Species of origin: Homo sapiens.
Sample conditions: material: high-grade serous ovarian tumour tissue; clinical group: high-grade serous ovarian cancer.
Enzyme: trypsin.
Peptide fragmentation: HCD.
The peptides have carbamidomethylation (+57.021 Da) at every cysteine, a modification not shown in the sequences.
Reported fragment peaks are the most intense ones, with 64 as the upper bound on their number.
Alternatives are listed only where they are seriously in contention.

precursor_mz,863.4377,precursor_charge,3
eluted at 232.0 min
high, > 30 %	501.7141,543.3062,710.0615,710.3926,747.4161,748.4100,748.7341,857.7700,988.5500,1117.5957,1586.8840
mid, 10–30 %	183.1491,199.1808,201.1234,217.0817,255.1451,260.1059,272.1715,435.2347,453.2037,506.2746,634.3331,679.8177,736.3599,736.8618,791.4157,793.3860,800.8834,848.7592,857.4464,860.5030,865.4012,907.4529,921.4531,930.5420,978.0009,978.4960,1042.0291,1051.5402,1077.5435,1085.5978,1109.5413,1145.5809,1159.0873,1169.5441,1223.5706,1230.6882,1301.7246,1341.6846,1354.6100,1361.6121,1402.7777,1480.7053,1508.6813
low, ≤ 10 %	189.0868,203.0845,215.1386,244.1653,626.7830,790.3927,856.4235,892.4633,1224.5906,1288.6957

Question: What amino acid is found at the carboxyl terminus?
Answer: Arginine, written R.

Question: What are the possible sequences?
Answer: {"SEEDRNRDLATALEQLLQAYPR": "99%"}

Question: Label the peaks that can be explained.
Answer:
189.09,a2
217.08,b2
255.15,y2-NH3
272.17,y2
435.23,y3
501.71,b8++
506.27,y4
634.33,y5
679.82,b12++
736.36,b13++
736.86,b13++ M+1
747.42,y6
791.42,y20+++
800.88,b14++
857.45,parent-H2O+++
857.77,parent-NH3+++
860.50,y7
921.45,b16++
978.00,b17++
978.50,b17++ M+1
988.55,y8
1042.03,b18++
1077.54,b19++
1117.60,y9
1159.09,b20++
1230.69,y10
1301.72,y11
1402.78,y12
1586.88,y14